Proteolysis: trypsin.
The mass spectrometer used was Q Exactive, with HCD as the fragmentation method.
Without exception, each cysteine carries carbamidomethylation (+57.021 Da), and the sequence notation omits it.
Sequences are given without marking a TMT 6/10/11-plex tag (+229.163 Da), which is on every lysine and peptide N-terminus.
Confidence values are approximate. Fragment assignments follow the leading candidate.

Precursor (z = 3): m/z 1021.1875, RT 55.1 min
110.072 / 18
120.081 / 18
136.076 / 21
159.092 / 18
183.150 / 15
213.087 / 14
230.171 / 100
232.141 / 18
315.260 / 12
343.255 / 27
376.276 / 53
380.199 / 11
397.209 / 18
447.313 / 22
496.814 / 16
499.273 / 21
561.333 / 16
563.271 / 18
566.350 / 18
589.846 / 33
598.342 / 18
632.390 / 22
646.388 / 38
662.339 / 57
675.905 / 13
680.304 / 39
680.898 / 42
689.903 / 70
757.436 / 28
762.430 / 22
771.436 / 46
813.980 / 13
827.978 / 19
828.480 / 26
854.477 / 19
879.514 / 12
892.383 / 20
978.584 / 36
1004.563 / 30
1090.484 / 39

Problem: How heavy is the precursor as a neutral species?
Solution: 3060.541 Da, calculated as (m/z − 1.00728) × 3.

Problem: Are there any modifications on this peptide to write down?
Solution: The answer is no.

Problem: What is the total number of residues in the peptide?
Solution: Peptide length = 22 residues.

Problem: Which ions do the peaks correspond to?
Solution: 232.14 (y2+) | 680.30 (y6+) | 892.38 (y8+) | 1090.48 (y10+) | 343.26 (b1+) | 496.81 (b4++) | 561.33 (b5++) | 589.85 (b6++) | 646.39 (b7++) | 689.90 (b8++) | 771.44 (b9++) | 827.98 (b10++) | 680.90 (b8-H2O++) | 762.43 (b9-H2O++) | 315.26 (a1+) | 213.09 (int. PD) | 136.08 (immonium Y) | 159.09 (immonium W) | 230.17 (intact tag) | 828.48 (b10++ 13C)

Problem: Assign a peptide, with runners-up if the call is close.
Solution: LYKEEGLSYIWMPTPDMSTEGR
ID confidence: 99%

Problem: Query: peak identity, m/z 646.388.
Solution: m/z: 646.388 | Ion: b7++ | Description: the first 7 residues (LYKEEGL), charge 2+